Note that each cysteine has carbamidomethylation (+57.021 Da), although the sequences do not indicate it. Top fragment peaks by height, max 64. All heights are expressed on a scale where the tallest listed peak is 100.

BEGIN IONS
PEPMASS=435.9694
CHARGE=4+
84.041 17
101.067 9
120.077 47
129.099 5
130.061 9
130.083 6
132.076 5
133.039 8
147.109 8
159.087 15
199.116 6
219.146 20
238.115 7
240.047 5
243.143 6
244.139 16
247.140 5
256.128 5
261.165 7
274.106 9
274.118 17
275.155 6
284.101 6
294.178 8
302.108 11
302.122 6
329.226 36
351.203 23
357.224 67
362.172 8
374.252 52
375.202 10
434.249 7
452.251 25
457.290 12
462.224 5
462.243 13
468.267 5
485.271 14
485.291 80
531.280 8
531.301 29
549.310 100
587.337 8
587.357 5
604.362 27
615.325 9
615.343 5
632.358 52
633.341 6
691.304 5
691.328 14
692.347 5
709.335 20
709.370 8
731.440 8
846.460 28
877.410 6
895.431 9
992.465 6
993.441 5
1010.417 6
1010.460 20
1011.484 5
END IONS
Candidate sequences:
- RSIQFVDWCPTGFK	99%
Mods: only the fixed ones
Error: +1.8 ppm
Matched intensity: 57%
Bond coverage: 11 of 13
Observed mass: 1739.848 Da
Order taken from the database: R1-S2, F13-K14
Annotation:
b4^2: 243.143
b2: 244.139
internal-PTG: 256.128
y5^2: 275.155
y2: 294.178
a3: 329.226
y3: 351.203
b3: 357.224
internal-FVD: 362.172
internal-QFV: 375.202
y4: 452.251
a4: 457.290
b4: 485.291
y5-H2O: 531.301
y5: 549.310
b5-NH3: 615.325
b5: 632.358
y6-H2O: 691.328
y6: 709.335
b7: 846.460
y7-H2O: 877.410
y8: 1010.460

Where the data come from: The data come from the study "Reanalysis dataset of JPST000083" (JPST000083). Taxon: Homo sapiens. Sample conditions: strain: 414C2 induced pluripotent stem cell line; material: cells. Peptides were produced with trypsin as the protease. Instrument used: TripleTOF 5600.